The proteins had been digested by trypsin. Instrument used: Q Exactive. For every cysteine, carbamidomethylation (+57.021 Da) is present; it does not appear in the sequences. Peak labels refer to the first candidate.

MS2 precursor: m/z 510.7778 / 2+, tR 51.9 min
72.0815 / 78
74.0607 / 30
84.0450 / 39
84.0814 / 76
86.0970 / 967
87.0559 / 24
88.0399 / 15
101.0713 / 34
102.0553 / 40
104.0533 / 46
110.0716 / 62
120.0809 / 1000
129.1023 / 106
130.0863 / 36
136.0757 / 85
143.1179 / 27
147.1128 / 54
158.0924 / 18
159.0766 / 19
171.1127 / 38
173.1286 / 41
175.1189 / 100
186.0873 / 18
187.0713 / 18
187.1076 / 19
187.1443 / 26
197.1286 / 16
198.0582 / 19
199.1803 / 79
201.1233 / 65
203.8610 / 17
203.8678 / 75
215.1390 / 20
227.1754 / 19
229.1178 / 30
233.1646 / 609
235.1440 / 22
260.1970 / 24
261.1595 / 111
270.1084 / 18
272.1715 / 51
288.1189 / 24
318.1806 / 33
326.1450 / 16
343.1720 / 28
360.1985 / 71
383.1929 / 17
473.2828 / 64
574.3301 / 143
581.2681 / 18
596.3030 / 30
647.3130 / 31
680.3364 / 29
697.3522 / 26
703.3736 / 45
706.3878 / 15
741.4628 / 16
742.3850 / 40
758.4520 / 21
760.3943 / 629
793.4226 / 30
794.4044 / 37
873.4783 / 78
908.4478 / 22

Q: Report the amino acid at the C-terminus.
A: R, arginine.

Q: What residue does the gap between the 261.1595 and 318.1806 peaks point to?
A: The gap is 57.0211, which matches glycine (G), residue mass 57.0215.

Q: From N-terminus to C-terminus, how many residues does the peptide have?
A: 9 residues.

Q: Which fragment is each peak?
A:
y1: 175.1189
y3: 360.1985
y4: 473.2828
y5: 574.3301
y6: 703.3736
y7: 760.3943
y8: 873.4783
b2: 261.1595
b3: 318.1806
y1-NH3: 158.0924
y3-NH3: 343.1720
y7-H2O: 742.3850
a2: 233.1646
internal-LG-CO: 143.1179
internal-GE-CO: 159.0766
internal-LG: 171.1127
internal-GQ: 186.0873
internal-GE: 187.0713
internal-TI-CO: 187.1443
internal-TI-H2O: 197.1286
internal-TI: 215.1390
internal-GET-H2O: 270.1084
internal-GET: 288.1189
immonium T: 74.0607
immonium E-H2O: 84.0450
immonium L/I: 86.0970
immonium Q: 101.0713
immonium E: 102.0553
immonium F: 120.0809

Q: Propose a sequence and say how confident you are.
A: FLGETIGQR
Certainty: 0.99
Alternative assignments: none close